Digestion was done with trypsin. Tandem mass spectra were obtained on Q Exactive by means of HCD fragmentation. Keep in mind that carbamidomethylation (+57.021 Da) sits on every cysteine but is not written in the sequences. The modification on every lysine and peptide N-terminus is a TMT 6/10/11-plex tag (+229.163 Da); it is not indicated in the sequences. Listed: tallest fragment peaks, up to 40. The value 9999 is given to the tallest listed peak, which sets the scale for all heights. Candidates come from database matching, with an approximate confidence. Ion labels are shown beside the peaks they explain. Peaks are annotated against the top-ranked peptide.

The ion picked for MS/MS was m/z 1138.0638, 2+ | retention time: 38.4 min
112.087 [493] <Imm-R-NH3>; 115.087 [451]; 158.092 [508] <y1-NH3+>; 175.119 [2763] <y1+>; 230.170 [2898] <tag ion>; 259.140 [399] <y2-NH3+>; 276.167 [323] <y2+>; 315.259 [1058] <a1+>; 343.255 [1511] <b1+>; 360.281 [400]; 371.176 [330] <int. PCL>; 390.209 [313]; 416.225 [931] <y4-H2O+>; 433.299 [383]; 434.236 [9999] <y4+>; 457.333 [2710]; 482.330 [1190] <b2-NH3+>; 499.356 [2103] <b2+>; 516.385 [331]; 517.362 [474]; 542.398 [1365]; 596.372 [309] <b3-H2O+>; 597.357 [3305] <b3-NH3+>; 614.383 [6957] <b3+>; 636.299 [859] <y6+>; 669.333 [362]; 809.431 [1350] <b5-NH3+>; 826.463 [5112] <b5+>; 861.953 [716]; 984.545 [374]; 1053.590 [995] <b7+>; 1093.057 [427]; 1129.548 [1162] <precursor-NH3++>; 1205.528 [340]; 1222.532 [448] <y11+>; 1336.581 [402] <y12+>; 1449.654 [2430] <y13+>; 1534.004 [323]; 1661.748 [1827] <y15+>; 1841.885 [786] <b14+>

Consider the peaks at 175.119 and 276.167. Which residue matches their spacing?
Observed 101.048, residue mass 101.048, matched to threonine (T).

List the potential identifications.
LRDPDINPCLSESDASTR, probability 0.99